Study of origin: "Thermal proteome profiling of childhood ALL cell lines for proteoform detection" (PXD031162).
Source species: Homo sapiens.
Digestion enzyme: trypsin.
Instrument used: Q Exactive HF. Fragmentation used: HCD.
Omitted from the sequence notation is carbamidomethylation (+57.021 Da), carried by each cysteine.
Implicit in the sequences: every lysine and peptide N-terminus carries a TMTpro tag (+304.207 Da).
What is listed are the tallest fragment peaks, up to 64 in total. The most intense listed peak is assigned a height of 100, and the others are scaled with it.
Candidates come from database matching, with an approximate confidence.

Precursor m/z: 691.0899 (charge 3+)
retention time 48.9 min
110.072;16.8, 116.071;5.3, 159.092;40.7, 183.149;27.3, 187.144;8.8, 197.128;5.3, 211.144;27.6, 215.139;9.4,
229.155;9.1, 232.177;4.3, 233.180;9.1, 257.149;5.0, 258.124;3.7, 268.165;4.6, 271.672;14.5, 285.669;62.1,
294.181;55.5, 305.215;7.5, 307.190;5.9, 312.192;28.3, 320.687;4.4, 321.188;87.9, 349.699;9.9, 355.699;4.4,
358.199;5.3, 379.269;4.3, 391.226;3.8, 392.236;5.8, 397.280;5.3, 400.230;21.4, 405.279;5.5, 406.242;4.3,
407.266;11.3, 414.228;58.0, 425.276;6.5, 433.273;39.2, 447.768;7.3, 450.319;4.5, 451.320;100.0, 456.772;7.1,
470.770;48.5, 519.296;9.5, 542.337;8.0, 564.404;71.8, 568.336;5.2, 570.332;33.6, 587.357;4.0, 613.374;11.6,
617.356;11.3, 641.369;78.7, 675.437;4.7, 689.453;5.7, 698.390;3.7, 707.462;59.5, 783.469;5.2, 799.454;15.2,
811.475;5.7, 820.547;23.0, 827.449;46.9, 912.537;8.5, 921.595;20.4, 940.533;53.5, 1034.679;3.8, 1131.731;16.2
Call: QHAWLPLTIE(+14.02)IK 90%
Mods: methylation on E10; Elemental formula: C86[13C]14H161N19[15N]4O23; Calculated mass: 2070.2487 Da; Explained intensity: 88%; Backbone bonds with an ion: 11 of 11; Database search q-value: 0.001; Precursor neutral mass: 2070.248 Da; Residues the ladder does not order: none
Ion assignments:
| m/z | ion |
|---|---|
| 451.320 | y1 |
| 321.188 | b3²⁺ |
| 641.369 | b3 |
| 564.404 | y2 |
| 285.669 | b2²⁺ |
| 707.462 | y3 |
| 414.228 | b4²⁺ |
| 294.181 | PLT-H2O internal |
| 940.533 | b5 |
| 470.770 | b5²⁺ |
| 827.449 | b4 |
| 159.092 | imm(W) |
| 433.273 | b1 |
| 570.332 | b2 |
| 312.192 | PLT internal |
| 211.144 | LP internal |
| 183.149 | LP-CO internal |
| 820.547 | y4 |
| 921.595 | y5 |
| 110.072 | imm(H) |
| 1131.731 | y7 |
| 799.454 | a4 |
| 613.374 | a3 |
| 617.356 | b8-H2O²⁺ |
| 519.296 | b6²⁺ |
| 215.139 | LT internal |
| 229.155 | IE(+14.02)-CO internal |
| 187.144 | LT-CO internal |
| 912.537 | a5 |
| 542.337 | a2 |
| 305.215 | tag ion |
| 425.276 | LPLT internal |
| 689.453 | y3-H2O |
| 405.279 | a1 |
| 197.128 | LT-H2O internal |
| 358.199 | TIE(+14.02) internal |
| 568.336 | PLTIE(+14.02) internal |
| 257.149 | IE(+14.02) internal |
| 1034.679 | y6 |
| 258.124 | AW internal |